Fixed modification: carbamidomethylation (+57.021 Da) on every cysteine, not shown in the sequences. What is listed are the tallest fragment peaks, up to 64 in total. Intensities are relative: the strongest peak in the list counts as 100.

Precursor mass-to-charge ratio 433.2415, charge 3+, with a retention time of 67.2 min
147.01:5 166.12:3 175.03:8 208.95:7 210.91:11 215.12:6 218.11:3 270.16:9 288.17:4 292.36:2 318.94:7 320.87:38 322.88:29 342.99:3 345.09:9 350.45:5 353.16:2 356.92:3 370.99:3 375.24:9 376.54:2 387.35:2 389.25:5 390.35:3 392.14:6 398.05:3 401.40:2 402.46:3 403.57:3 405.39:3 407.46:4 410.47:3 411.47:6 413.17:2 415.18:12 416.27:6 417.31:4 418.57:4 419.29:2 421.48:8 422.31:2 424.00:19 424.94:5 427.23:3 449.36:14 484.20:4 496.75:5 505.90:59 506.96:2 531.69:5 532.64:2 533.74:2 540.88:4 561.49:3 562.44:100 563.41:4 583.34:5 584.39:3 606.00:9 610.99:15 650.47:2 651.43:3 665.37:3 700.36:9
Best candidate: SSLLNSLVHEAK [99%]
PTMs: none
Chemical formula: C56H96N16O19
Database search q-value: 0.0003
Species: Bacillus subtilis
Observed mass: 1296.703 Da
Explained peaks:
562.44,y10++
505.90,y9++
449.36,y8++
270.16,b3-H2O+
606.00,y11++
375.24,y10+++
175.03,b2+
583.34,y5+
484.20,y4+
288.17,b3+
218.11,y2+
584.39,y5+ isotope

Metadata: organism=Bacillus subtilis subsp. subtilis str. 168. Sample details: strain: 168 trp+; material: cells; extract: Lys-C digest; method: LTQ Orbitrap Elite, CID. Fragmentation: CID. Fragment tolerance: 0.5 m/z.